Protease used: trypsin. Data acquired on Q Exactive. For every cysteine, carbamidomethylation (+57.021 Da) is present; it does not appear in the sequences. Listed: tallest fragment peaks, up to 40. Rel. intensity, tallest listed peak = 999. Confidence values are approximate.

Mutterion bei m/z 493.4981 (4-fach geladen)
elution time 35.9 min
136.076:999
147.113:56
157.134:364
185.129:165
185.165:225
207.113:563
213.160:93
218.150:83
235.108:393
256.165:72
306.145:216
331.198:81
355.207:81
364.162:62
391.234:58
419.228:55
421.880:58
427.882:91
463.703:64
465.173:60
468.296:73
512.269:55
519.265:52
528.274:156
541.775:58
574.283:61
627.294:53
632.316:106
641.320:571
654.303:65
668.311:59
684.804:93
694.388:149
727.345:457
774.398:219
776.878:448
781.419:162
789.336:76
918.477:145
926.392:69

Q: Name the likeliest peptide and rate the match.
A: YAAIVGDPEHHSPELHAK - confident, 99%

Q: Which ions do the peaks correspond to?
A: {"147.113": "y1", "218.150": "y2", "355.207": "y3", "468.296": "y4", "694.388": "y6", "781.419": "y7", "918.477": "y8", "528.274": "y9++", "641.320": "y11++", "427.882": "y11+++", "727.345": "y13++", "776.878": "y14++", "235.108": "b2", "306.145": "b3", "419.228": "b4", "519.265": "y9-H2O++", "632.316": "y11-H2O++", "207.113": "a2", "391.234": "a4", "157.134": "internal-AI-CO", "185.129": "internal-AI", "185.165": "internal-IV-CO", "213.160": "internal-IV", "256.165": "internal-AAI", "364.162": "internal-PEH", "136.076": "immonium Y"}

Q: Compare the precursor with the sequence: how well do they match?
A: The deviation from the calculated m/z of 493.4984 is -0.7 ppm.

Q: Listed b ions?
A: b2, b3 and b4.

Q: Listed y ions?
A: y1, y2, y3, y4, y6, y7, y8, y9, y11, y13 and y14.